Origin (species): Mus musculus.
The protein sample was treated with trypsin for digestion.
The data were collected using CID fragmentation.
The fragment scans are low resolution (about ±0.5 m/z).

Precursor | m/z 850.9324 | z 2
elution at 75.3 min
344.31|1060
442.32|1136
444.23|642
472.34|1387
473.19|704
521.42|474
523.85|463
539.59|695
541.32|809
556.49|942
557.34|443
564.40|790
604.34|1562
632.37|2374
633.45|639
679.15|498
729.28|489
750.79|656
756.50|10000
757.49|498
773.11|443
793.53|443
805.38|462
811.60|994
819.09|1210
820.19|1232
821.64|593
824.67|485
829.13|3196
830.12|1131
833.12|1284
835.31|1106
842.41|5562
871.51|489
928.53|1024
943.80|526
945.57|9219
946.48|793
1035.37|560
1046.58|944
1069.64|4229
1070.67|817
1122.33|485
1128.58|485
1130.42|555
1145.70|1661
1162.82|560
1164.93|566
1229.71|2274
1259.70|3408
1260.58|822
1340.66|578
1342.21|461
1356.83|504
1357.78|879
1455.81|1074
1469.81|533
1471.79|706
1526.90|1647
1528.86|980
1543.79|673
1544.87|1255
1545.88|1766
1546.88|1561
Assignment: [TMT6plex]-NQC[Carbamidomethyl]PTDTVNPVAR [near certain]
Modifications: a TMT 6/10/11-plex tag on the N-terminus and carbamidomethylation on C3 | Chemical formula: C67[13C]4H118N21[15N]O24S | Calculated monoisotopic mass: 1699.8515 Da | Backbone bonds with an ion: 11 of 12 | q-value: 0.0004 | Precursor neutral mass: 1699.850 Da | Residues the ladder does not order: P4-T5
Matched peaks: y4 (442.32); y5 (556.49); y7 (756.50); y8 (871.51); y10 (1069.64); y11 (1229.71); y12 (1357.78); b1 (344.31); b2 (472.34); b3 (632.37); b6 (945.57); b7 (1046.58); b8 (1145.70); b9 (1259.70); b10 (1356.83); b11 (1455.81); b12 (1526.90); y12-NH3 (1340.66); b6-NH3 (928.53); b8-NH3 (1128.58); a2 (444.23); a3 (604.34); parent-H2O^2 (842.41); y5 13C (557.34); b3 13C (633.45); y7 13C (757.49); b6 13C (946.48); y10 13C (1070.67); b9 13C (1260.58)